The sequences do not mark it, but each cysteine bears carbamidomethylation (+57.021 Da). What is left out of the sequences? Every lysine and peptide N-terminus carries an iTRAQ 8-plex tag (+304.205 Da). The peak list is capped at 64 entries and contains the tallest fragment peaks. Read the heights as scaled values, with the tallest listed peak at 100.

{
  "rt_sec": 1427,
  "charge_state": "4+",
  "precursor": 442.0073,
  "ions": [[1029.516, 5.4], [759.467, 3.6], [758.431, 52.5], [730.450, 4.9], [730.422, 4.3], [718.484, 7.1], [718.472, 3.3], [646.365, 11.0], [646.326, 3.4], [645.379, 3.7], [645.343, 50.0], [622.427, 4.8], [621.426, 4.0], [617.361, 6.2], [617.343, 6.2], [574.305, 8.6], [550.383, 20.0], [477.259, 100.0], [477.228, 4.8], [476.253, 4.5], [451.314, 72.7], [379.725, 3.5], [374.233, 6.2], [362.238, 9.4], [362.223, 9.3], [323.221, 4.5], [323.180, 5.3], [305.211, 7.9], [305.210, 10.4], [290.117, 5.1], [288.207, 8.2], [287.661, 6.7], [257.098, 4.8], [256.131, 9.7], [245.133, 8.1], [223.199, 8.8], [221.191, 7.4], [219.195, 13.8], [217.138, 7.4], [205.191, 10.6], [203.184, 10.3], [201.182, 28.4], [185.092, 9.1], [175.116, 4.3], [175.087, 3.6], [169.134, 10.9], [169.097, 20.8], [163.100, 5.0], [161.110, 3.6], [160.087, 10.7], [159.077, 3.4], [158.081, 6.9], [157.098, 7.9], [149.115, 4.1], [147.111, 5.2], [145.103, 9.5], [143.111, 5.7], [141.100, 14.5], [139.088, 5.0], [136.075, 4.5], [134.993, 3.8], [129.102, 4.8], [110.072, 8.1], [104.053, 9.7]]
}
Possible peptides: {"GDPALMASPAVK": 0.99}
Mods: only the fixed ones
Theoretical neutral mass: 1764.0065 Da
Precursor error: -3.6 ppm
Explained intensity: 58%
Protein: NAD(P)H-hydrate epimerase (NAXE, A0ABI7X533)
Position in protein: 47-58
Residues whose order the peaks leave open: M6-S8
Labelled peaks: 104.053: M immonium; 141.100: int. PA-CO; 157.098: int. SP-CO; 159.077: int. AS; 169.097: int. PA; 185.092: int. SP; 217.138: int. LM-CO; 245.133: int. LM; 290.117: int. MAS; 305.211: whole tag; 362.238: b1; 451.314: y1; 477.259: b2; 550.383: y2; 574.305: b3; 621.426: y3; 645.343: b4; 718.472: y4; 758.431: b5; 1029.516: b8-H2O

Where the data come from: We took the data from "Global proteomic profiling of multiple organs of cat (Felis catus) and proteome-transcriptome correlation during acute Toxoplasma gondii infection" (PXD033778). Species: Felis catus. The sample: time: 7 days post-infection. Digestion of the proteins employed trypsin. Mass spectrometer: TripleTOF 5600.